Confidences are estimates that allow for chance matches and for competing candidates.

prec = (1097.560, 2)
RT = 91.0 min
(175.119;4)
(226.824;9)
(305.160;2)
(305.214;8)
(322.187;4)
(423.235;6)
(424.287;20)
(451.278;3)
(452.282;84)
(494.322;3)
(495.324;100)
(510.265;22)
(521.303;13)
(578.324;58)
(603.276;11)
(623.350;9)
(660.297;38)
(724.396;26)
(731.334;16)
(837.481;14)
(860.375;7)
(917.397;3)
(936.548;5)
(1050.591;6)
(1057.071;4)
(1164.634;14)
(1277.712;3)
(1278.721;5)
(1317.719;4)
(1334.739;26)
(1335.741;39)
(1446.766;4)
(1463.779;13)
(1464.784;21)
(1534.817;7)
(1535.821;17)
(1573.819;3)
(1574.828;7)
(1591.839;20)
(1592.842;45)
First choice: (+304.21)-FC(+47.98)GAEGLNNVITLSTFR
Probability correct: 90%
Competing matches: none close
Modified residues: a TMTpro tag on the N-terminus and trioxidation on C2; Theoretical neutral mass: 2193.1061 Da; Share of listed intensity explained: 62%; Backbone bonds with an ion: 16 of 16; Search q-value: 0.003; Residues whose order the peaks leave open: none
What each peak is:
(175.119;4) (y1)
(226.824;9) (?)
(305.160;2) (y2-NH3)
(305.214;8) (tag ion)
(322.187;4) (y2)
(423.235;6) (y3)
(424.287;20) (a1)
(451.278;3) (?)
(452.282;84) (b1)
(494.322;3) (?)
(495.324;100) (?)
(510.265;22) (y4)
(521.303;13) (?)
(578.324;58) (?)
(603.276;11) (b2)
(623.350;9) (y5)
(660.297;38) (b3)
(724.396;26) (y6)
(731.334;16) (b4)
(837.481;14) (y7)
(860.375;7) (b5)
(917.397;3) (b6)
(936.548;5) (y8)
(1050.591;6) (y9)
(1057.071;4) (?)
(1164.634;14) (y10)
(1277.712;3) (y11)
(1278.721;5) (?)
(1317.719;4) (y12-NH3)
(1334.739;26) (y12)
(1335.741;39) (y12 iso1)
(1446.766;4) (y13-NH3)
(1463.779;13) (y13)
(1464.784;21) (y13 iso1)
(1534.817;7) (y14)
(1535.821;17) (?)
(1573.819;3) (y15-H2O)
(1574.828;7) (?)
(1591.839;20) (y15)
(1592.842;45) (?)

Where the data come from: Digestion was done with trypsin. Note that the instrument was Orbitrap Fusion Lumos.